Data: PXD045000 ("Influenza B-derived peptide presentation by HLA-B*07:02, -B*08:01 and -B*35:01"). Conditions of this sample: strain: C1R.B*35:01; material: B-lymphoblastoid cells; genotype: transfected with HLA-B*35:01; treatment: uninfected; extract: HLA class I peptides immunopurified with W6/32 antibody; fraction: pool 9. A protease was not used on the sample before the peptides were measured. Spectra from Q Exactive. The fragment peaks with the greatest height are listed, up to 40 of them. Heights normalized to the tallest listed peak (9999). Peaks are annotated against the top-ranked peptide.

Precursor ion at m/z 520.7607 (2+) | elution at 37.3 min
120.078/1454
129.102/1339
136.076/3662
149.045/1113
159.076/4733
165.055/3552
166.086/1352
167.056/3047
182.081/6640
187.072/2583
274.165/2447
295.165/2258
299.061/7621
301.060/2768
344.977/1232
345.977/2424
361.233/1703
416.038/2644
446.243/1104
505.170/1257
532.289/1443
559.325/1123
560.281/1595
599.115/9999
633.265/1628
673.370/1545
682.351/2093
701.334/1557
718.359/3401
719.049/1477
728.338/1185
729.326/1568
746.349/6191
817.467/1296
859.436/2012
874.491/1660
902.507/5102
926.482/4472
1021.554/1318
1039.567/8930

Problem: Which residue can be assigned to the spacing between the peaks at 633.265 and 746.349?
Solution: The residue mass of leucine or isoleucine (L/I) is 113.084, which matches the gap of 113.084.

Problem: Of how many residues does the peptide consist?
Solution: Residue count: 9.

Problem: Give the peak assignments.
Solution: y1 182.081 | y2 295.165 | b2 187.072 | b5 505.170 | b6 633.265 | b7 746.349 | b8 859.436 | b7-CH4SO 682.351 | b7-H2O 728.338 | b7-NH3 729.326 | a2 159.076 | a7 718.359 | GM(+15.99)KI internal 446.243 | Y immonium 136.076

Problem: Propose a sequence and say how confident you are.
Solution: DANGM(+15.99)KILY
Assignment confidence: 99%